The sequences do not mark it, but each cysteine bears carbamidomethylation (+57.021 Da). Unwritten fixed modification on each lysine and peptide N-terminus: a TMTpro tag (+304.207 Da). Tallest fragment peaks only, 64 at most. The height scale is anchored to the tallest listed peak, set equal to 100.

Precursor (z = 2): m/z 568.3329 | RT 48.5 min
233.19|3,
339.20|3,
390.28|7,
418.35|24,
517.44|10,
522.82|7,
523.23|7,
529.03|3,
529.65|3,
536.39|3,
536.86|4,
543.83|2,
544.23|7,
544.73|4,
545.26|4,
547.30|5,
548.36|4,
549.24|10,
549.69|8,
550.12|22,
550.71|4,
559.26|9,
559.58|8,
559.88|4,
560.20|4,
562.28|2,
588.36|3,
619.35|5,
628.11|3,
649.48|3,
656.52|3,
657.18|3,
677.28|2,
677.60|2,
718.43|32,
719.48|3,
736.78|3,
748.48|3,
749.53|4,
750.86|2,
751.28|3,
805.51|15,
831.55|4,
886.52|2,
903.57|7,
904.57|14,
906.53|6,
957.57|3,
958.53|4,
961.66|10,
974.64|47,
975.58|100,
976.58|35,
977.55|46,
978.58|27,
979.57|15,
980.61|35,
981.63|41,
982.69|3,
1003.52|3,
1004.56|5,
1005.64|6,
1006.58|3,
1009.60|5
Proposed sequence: IVCQVGR
Confidence: 99%
Formula: C42[13C]7H87N13[15N]2O13S | Theoretical neutral mass: 1134.6504 Da | Share of listed intensity explained: 20% | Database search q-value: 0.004 | Protein: Integrin alpha-V (ITGAV, P06756) | Position in protein: 912-918
Ion assignments:
233.19|3 ?,
339.20|3 ?,
390.28|7 a1,
418.35|24 b1,
517.44|10 b2,
522.82|7 ?,
523.23|7 ?,
529.03|3 ?,
529.65|3 ?,
536.39|3 ?,
536.86|4 ?,
543.83|2 ?,
544.23|7 ?,
544.73|4 ?,
545.26|4 ?,
547.30|5 ?,
548.36|4 ?,
549.24|10 ?,
549.69|8 ?,
550.12|22 ?,
550.71|4 ?,
559.26|9 prec-H2O++,
559.58|8 ?,
559.88|4 ?,
560.20|4 ?,
562.28|2 ?,
588.36|3 ?,
619.35|5 y5,
628.11|3 ?,
649.48|3 a3,
656.52|3 ?,
657.18|3 ?,
677.28|2 ?,
677.60|2 ?,
718.43|32 y6,
719.48|3 y6 isotope,
736.78|3 ?,
748.48|3 ?,
749.53|4 ?,
750.86|2 ?,
751.28|3 ?,
805.51|15 b4,
831.55|4 ?,
886.52|2 b5-H2O,
903.57|7 ?,
904.57|14 b5,
906.53|6 ?,
957.57|3 ?,
958.53|4 ?,
961.66|10 b6,
974.64|47 ?,
975.58|100 ?,
976.58|35 ?,
977.55|46 ?,
978.58|27 ?,
979.57|15 ?,
980.61|35 ?,
981.63|41 ?,
982.69|3 ?,
1003.52|3 ?,
1004.56|5 ?,
1005.64|6 ?,
1006.58|3 ?,
1009.60|5 ?

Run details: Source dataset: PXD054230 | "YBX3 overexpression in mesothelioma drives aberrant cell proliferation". Organism: Homo sapiens. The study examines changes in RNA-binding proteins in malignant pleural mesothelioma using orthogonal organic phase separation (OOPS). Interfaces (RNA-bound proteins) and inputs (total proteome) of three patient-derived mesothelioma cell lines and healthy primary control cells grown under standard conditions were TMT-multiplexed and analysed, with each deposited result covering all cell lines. Conditions of this sample: material: cultured cells; extract: OOPS interface (RNA-bound proteins); mixed conditions: mesothelioma patient-derived cell lines 7T, 8T, 13T and healthy primary control cells. Digestion was done with trypsin. The peptide ions were fragmented by CID; the mass spectrometer was Orbitrap Fusion Lumos. Fragment m/z values are accurate only to about 0.5.